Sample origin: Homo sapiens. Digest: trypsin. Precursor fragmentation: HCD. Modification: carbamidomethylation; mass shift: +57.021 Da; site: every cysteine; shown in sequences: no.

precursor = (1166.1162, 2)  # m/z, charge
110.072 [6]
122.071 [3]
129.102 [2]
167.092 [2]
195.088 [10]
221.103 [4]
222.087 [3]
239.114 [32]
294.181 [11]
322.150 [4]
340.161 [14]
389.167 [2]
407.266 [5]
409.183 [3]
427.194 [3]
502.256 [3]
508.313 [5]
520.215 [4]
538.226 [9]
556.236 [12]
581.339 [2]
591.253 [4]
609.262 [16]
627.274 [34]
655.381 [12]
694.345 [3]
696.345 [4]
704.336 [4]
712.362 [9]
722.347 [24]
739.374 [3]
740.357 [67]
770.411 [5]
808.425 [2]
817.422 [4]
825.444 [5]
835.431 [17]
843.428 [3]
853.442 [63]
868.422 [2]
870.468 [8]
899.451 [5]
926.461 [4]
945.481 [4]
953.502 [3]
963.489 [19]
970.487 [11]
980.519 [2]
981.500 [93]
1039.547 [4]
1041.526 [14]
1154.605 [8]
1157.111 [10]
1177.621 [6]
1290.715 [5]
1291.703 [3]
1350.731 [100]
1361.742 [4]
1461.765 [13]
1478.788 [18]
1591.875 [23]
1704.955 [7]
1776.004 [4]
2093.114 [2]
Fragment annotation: y2 294.181; y3 407.266; y4 508.313; y5 655.381; y6 770.411; y7 899.451; y8 970.487; y9 1041.526; y10 1154.605; y12 1350.731; y13 1478.788; y14 1591.875; y15 1704.955; y16 1776.004; y19 2093.114; b2 239.114; b3 340.161; b4 427.194; b5 556.236; b6 627.274; b7 740.357; b8 853.442; b9 981.500; b11 1177.621; b12 1290.715; b13 1361.742; y1-H2O 129.102; y13-NH3 1461.765; b2-H2O 221.103; b3-H2O 322.150; b4-H2O 409.183; b5-H2O 538.226; b6-H2O 609.262; b7-H2O 722.347; b8-H2O 835.431; b9-H2O 963.489; a7 712.362; a8 825.444; a9 953.502; precursor-H2O^2 1157.111; int(TSQ(deam)A) 389.167; immonium H 110.072
Ranking: {"THTSQ(deam)AILQPVLAAEDFTIFK": "firm"}
Formula: C107H167N25O33; Calculated monoisotopic mass: 2330.2158 Da; Precursor mass error: +0.9 ppm; Source protein: Cilia- and flagella-associated protein 36 (CFAP36, Q96G28); Protein positions: 90-110; Measured neutral mass: 2330.218 Da; Order not shown by the fragments: T1-H2, P10-V11, F20-K21